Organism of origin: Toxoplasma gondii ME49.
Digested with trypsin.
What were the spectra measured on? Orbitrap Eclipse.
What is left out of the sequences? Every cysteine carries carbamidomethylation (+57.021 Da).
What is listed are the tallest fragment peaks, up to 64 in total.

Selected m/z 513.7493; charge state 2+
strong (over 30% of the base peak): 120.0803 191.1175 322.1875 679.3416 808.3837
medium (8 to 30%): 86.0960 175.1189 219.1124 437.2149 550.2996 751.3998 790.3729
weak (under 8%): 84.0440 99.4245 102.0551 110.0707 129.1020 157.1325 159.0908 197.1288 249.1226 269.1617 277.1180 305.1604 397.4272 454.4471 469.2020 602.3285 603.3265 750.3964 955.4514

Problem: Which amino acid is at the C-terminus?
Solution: Arginine (R)

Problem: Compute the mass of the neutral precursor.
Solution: Subtract 1.00728 from the m/z and multiply the result by 2: 1025.484 Da.

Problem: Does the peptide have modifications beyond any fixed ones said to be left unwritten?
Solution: No, none to report.

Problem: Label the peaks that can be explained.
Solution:
175.1189,y1 +R
322.1875,y2 +F
437.2149,y3 +D
550.2996,y4 +L
679.3416,y5 +E
808.3837,y6 +E
955.4514,y7 +F
219.1124,b2 +AF
305.1604,y2-NH3
790.3729,y6-H2O
191.1175,a2
249.1226,int FE-CO
277.1180,int FE
84.0440,Imm-E-H2O
86.0960,Imm-L/I
102.0551,Imm-E
120.0803,Imm-F

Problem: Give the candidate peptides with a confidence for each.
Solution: AFEELDFR
Match probability: 99%

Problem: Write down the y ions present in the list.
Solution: y1, y2, y3, y4, y5, y6 and y7.